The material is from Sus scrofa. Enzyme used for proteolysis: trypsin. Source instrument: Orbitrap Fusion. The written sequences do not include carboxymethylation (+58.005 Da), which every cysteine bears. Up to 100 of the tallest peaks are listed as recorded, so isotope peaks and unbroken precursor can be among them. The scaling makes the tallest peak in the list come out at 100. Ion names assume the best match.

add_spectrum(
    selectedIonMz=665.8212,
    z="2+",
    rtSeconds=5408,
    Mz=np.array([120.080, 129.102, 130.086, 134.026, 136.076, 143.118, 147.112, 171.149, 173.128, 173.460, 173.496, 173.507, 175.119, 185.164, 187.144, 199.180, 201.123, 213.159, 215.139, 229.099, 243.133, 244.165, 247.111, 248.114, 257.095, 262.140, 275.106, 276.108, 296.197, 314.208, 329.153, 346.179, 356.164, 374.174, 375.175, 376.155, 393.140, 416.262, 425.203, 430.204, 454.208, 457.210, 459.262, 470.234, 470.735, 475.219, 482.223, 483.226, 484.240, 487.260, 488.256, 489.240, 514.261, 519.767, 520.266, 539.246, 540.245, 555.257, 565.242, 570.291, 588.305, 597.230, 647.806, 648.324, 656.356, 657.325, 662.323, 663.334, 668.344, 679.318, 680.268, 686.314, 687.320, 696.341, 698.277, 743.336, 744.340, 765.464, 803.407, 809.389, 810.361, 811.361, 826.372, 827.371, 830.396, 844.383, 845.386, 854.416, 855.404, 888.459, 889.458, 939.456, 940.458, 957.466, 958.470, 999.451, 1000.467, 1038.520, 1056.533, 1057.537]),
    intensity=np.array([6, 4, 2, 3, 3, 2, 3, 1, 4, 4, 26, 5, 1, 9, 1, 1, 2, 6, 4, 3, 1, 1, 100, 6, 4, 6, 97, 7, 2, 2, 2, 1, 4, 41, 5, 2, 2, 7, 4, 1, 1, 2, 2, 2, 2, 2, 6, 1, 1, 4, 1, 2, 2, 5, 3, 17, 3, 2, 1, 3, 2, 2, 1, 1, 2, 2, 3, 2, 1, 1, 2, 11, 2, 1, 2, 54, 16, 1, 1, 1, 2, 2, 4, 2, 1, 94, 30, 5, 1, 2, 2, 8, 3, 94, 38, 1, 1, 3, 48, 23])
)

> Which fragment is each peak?
- immonium F, 120.080
- y1-H2O, 129.102
- y1-NH3, 130.086
- a1, 134.026
- immonium Y, 136.076
- y1, 147.112
- internal LV-CO, 185.164
- internal LT-CO, 187.144
- internal LV, 213.159
- internal LT, 215.139
- a2, 247.111
- a2 isotope, 248.114
- b2-H2O, 257.095
- y2, 262.140
- b2, 275.106
- b2 isotope, 276.108
- internal VLT-H2O, 296.197
- internal VLT, 314.208
- a3, 346.179
- b3-H2O, 356.164
- b3, 374.174
- b3 isotope, 375.175
- internal GGYD, 393.140
- y3, 425.203
- a4, 459.262
- y9-H2O^2+, 470.234
- y9-H2O^2+ isotope, 470.735
- y4, 482.223
- y4 isotope, 483.226
- b4, 487.260
- y10-H2O^2+, 519.767
- y10-H2O^2+ isotope, 520.266
- y5, 539.246
- y5 isotope, 540.245
- b5-H2O, 570.291
- b5, 588.305
- y6, 686.314
- y6 isotope, 687.320
- y7, 743.336
- y7 isotope, 744.340
- y8-H2O, 826.372
- y8-H2O isotope, 827.371
- y8, 844.383
- y8 isotope, 845.386
- y9-H2O, 939.456
- y9-H2O isotope, 940.458
- y9, 957.466
- y9 isotope, 958.470
- y10-H2O, 1038.520
- y10, 1056.533
- y10 isotope, 1057.537

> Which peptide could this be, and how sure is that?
{"CLVLTGFGGYDK": "99%"}

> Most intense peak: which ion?
Identity of m/z 247.111: a2 - the first 2 residues (CL), charge 1+, minus CO.